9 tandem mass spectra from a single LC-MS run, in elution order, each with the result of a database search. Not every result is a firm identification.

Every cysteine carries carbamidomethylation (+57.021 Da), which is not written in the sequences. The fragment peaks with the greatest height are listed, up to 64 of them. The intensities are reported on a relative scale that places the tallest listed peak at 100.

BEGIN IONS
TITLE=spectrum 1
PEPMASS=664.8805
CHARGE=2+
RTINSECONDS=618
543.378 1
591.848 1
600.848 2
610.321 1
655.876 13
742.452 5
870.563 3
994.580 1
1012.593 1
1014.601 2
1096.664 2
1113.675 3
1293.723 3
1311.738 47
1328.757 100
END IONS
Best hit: QSVGSKPTLLGNK [very likely, 90%]
Matched peaks:
- 591.85: y12-H2O++
- 600.85: y12++
- 655.88: prec-H2O++
- 742.45: y7
- 1014.60: y10
- 1113.68: y11
- 1328.76: prec

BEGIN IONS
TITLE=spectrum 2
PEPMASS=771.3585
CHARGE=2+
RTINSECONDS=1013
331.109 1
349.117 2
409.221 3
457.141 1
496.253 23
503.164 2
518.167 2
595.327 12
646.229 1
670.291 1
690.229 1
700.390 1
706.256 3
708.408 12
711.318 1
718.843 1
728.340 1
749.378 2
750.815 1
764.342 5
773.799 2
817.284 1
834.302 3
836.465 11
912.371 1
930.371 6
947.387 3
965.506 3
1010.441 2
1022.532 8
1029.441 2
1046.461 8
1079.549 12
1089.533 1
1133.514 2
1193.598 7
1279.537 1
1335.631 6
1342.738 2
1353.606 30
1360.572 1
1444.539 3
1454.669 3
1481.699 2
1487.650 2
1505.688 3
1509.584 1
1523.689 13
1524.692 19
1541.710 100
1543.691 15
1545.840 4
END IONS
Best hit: STCNGGEQLVSYAR [near certain, 99%]
Matched peaks:
- 331.11: b3-H2O
- 349.12: b3
- 409.22: y3
- 496.25: y4
- 503.16: b5-NH3
- 595.33: y5
- 706.26: b7
- 708.41: y6
- 718.84: y13-H2O++
- 817.28: b8-NH3
- 834.30: b8
- 836.47: y7
- 930.37: b9-NH3
- 947.39: b9
- 965.51: y8
- 1022.53: y9
- 1029.44: b10-NH3
- 1046.46: b10
- 1079.55: y10
- 1193.60: y11
- 1279.54: b12-NH3
- 1335.63: y12-H2O
- 1353.61: y12
- 1454.67: y13
- 1541.71: prec

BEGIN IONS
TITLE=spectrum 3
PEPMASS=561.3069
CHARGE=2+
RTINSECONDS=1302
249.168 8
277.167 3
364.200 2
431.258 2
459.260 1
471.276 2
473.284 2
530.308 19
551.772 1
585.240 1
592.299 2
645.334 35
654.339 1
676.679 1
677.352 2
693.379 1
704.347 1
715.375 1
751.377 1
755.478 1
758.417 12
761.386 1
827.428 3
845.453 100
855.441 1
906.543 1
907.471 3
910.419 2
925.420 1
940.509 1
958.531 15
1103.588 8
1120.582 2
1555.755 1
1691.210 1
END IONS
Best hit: YLSLDGAVQR [near certain, 99%]
Matched peaks:
- 459.26: b4-H2O
- 473.28: y4
- 530.31: y5
- 592.30: b5
- 645.33: y6
- 758.42: y7
- 845.45: y8
- 958.53: y9

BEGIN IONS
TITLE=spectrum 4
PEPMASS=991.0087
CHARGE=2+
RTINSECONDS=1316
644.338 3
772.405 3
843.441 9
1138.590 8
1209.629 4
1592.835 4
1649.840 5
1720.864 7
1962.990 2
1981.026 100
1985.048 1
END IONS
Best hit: FLAGPSAGAAPAAGAAAGDAAPAK [toss-up, 60%]
Matched peaks:
- 644.34: b7
- 772.41: b9
- 843.44: b10
- 1138.59: y14
- 1209.63: y15
- 1592.84: y20
- 1649.84: y21
- 1720.86: y22
- 1981.03: prec

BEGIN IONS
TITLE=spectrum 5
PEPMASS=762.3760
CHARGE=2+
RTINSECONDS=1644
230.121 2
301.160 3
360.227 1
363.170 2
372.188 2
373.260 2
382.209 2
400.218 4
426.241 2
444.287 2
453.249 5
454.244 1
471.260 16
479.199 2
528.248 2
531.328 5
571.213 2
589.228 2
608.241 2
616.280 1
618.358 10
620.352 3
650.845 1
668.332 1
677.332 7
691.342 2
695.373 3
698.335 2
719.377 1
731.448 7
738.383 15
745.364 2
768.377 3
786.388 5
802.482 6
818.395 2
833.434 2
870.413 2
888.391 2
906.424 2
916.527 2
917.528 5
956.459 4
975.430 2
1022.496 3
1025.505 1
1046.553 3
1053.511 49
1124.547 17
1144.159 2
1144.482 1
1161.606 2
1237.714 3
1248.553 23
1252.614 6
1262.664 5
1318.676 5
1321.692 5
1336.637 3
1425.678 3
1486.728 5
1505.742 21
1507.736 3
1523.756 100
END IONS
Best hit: VATQAPSMPLGLHSD [very likely, 90%]
Matched peaks:
- 372.19: internal ATQA
- 382.21: b4-H2O
- 400.22: b4
- 453.25: b5-H2O
- 471.26: b5
- 528.25: y5
- 668.33: y13-H2O++
- 677.33: y13++
- 738.38: y7
- 768.38: b8-H2O
- 786.39: b8
- 956.46: y9
- 1053.51: y10
- 1124.55: y11
- 1252.61: y12
- 1336.64: y13-NH3
- 1523.76: prec
Apparently also in the isolation window: GFGTDENALSSAVVR [z=2] - b4 363.17, y3 373.26, y5 531.33, y6 618.36, y7 731.45, y8 802.48, y9 916.53, y13 1318.68

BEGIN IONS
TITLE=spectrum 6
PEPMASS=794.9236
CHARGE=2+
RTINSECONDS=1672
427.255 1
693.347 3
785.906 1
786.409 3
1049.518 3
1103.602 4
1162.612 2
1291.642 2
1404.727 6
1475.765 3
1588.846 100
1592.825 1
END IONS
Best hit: IALELDQLTSDKDK [very likely, 90%]
Matched peaks:
- 427.26: b4
- 693.35: y6
- 786.41: prec-NH3++
- 1049.52: y9
- 1162.61: y10
- 1291.64: y11
- 1404.73: y12
- 1475.77: y13
- 1588.85: prec

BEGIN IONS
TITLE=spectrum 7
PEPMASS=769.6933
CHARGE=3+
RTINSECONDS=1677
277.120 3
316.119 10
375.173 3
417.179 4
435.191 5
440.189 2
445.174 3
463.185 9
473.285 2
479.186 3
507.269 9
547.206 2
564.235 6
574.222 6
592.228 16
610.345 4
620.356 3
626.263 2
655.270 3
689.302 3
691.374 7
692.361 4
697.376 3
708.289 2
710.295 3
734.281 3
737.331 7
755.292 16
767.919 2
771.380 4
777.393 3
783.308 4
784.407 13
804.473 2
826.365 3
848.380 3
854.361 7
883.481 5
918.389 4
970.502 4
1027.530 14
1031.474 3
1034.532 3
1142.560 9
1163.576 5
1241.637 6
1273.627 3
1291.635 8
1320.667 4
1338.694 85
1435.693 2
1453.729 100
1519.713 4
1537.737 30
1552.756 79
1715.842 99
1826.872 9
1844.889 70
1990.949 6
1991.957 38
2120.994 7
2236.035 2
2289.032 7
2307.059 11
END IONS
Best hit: ADEFEYVDPVDGSVSSHQGIR [near certain, 99%]
Matched peaks:
- 277.12: internal EF
- 316.12: b3
- 435.19: a4
- 440.19: internal SSHQ
- 445.17: b4-H2O
- 463.19: b4
- 473.29: y4
- 564.24: a5
- 574.22: b5-H2O
- 592.23: b5
- 610.35: y5
- 697.38: y6
- 755.29: b6
- 784.41: y7
- 826.37: a7
- 854.36: b7
- 883.48: y8
- 970.50: y9
- 1027.53: y10
- 1142.56: y11
- 1241.64: y12
- 1320.67: y13-H2O
- 1338.69: y13
- 1435.69: y14-H2O
- 1453.73: y14
- 1715.84: y16
- 1826.87: y17-H2O
- 1844.89: y17
- 1991.96: y18
- 2120.99: y19
- 2236.04: y20
- 2307.06: prec

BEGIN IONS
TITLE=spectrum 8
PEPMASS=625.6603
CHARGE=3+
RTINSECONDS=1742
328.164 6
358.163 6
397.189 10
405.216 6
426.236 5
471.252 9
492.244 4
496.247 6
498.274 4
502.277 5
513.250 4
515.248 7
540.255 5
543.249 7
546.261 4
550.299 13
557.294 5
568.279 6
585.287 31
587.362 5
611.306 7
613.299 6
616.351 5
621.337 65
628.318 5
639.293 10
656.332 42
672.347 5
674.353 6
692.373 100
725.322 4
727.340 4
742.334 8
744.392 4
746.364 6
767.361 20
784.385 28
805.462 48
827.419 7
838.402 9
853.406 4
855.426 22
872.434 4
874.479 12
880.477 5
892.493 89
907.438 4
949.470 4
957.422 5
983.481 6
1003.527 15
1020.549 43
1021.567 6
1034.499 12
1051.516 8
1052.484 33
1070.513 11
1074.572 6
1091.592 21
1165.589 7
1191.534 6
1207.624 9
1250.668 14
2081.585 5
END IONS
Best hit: IEDLNAQAQSLAAQQFK [near certain, 99%]
Matched peaks:
- 328.16: internal QAQ
- 358.16: b3
- 405.22: y3-NH3
- 471.25: b4
- 550.30: y4
- 557.29: a5
- 585.29: b5
- 621.34: y5
- 639.29: b6-NH3
- 656.33: b6
- 692.37: y6
- 767.36: b7-NH3
- 784.39: b7
- 805.46: y7
- 838.40: b8-NH3
- 855.43: b8
- 872.43: y16-H2O++
- 874.48: y8-H2O
- 892.49: y8
- 983.48: b9
- 1003.53: y9-NH3
- 1020.55: y9
- 1070.51: b10
- 1074.57: y10-NH3
- 1091.59: y10
- 1165.59: b11-H2O

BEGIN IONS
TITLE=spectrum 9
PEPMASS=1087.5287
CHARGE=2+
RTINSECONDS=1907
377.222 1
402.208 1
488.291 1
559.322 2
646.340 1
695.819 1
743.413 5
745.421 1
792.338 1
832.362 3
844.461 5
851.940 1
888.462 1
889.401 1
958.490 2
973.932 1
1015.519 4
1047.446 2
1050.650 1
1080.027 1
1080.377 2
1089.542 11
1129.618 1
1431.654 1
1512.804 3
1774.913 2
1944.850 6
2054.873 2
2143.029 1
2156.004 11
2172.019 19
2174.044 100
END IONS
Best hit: EALDEICNTLGNTPSAAEIR [very likely, 90%]
Matched peaks:
- 488.29: y4
- 559.32: y5
- 646.34: y6
- 743.41: y7
- 844.46: y8
- 958.49: y9
- 1015.52: y10
- 1431.65: b13
- 2174.04: prec

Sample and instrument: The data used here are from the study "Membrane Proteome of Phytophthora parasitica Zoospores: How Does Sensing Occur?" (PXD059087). The sample is from Phytophthora nicotianae. Experimental condition: material: zoospore flagella membrane fraction; time: zoospore stage; medium: V8 liquid medium, then 2% water agar for 7 days, zoospores released in water; extract: membrane-enriched (Mem-PER), SDS-PAGE gel band in-gel tryptic digest. Digestion: trypsin. Data acquired on timsTOF Pro.